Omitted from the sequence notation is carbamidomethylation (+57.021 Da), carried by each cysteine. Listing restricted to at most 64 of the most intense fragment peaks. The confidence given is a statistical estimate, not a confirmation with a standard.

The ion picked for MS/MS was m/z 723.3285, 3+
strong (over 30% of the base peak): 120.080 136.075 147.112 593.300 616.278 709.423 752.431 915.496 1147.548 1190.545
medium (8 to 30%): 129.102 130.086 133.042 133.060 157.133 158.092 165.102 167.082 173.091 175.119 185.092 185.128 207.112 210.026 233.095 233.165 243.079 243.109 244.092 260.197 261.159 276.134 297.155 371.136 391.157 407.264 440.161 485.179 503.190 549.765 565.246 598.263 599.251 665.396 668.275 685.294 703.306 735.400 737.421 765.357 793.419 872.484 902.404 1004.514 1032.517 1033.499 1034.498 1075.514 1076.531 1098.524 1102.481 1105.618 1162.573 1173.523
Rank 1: EMQNLSFQDCYSSK[Carbamyl]FLK
Assignment confidence: 90%
Other candidates: none in contention
Chemical formula: C94H142N24O31S2
Matched intensity: 59%
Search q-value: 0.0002
Peak identities:
ion	m/z
Imm-F	120.080
y1-H2O	129.102
y1-NH3	130.086
Imm-C(cam)	133.042
Imm-Y	136.075
y1	147.112
a2	233.095
internal FL-CO	233.165
b2-H2O	243.079
internal QN	243.109
internal QD	244.092
y2	260.197
internal FL	261.159
internal FQ	276.134
b3-H2O	371.136
y3	407.264
b4-H2O	485.179
b4	503.190
b5-H2O	598.263
b5-NH3	599.251
b5	616.278
y5	665.396
b6-H2O	685.294
b6	703.306
y6-NH3	735.400
y6	752.431
y7	915.496
y8	1075.514
y9-NH3	1173.523
y9	1190.545

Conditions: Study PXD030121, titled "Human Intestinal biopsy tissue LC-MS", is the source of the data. The biological material was derived from Homo sapiens. Digest: trypsin. Instrument: Orbitrap Exploris 480; fragmentation: HCD.